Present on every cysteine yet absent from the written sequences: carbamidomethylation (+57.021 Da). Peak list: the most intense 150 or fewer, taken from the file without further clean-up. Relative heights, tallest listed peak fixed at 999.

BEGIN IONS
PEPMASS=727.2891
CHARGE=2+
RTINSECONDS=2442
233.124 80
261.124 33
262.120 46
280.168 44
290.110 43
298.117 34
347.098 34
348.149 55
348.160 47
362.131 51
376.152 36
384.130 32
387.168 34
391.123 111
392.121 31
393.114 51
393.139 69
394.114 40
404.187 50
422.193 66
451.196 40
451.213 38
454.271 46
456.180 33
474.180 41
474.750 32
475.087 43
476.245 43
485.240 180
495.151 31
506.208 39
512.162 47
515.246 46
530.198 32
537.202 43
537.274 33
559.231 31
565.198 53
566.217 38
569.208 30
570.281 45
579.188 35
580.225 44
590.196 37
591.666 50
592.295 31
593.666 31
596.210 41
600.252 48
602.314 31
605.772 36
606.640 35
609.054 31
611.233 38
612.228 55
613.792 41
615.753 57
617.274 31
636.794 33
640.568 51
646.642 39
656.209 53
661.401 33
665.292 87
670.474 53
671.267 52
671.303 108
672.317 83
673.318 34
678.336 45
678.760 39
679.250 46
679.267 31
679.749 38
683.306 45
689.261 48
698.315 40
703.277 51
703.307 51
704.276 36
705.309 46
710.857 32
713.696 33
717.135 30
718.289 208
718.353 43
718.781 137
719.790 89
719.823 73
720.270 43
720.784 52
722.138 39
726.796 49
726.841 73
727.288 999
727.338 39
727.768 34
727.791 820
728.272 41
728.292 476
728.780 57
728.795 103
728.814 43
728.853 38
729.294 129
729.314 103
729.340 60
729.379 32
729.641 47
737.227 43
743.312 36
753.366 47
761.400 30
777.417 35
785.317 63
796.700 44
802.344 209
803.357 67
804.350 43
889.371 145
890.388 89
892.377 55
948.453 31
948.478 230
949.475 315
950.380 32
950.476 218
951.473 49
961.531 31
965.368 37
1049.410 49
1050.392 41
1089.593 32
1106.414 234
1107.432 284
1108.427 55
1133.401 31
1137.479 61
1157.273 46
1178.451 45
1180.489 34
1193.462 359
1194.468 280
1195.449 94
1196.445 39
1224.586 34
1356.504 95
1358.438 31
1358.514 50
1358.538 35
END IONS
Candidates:
1. PYSGCSMGEYFR, probability 99%
Modified residues: only the fixed ones
Chemical formula: C63H88N16O20S2
Calculated monoisotopic mass: 1452.5802 Da
Bonds covered: 8 of 11
Cleavage: one end was not made by the enzyme
Order not fixed by the main ion series: G8-E9, Y10-R12
Peak annotations: {"233.124": "a2", "261.124": "b2", "348.149": "b3", "387.168": "b4-H2O", "485.240": "y3", "537.202": "a5", "565.198": "b5", "671.303": "y5", "678.760": "y11 2+", "679.267": "y11 2+ iso1", "718.289": "precursor-H2O 2+", "718.781": "precursor-NH3 2+", "727.288": "precursor 2+", "727.791": "precursor 2+ iso1", "728.292": "precursor 2+ iso2", "728.795": "precursor 2+ iso3", "785.317": "y6-NH3", "802.344": "y6", "889.371": "y7", "1049.410": "y8", "1106.414": "y9", "1193.462": "y10", "1194.468": "y10 iso1", "1356.504": "y11"}

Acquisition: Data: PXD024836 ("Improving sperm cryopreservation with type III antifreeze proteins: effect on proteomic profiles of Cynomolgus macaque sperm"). Conditions of this sample: organism: Macaca fascicularis; material: sperm. The protease used was trypsin. Acquisition instrument: timsTOF Pro.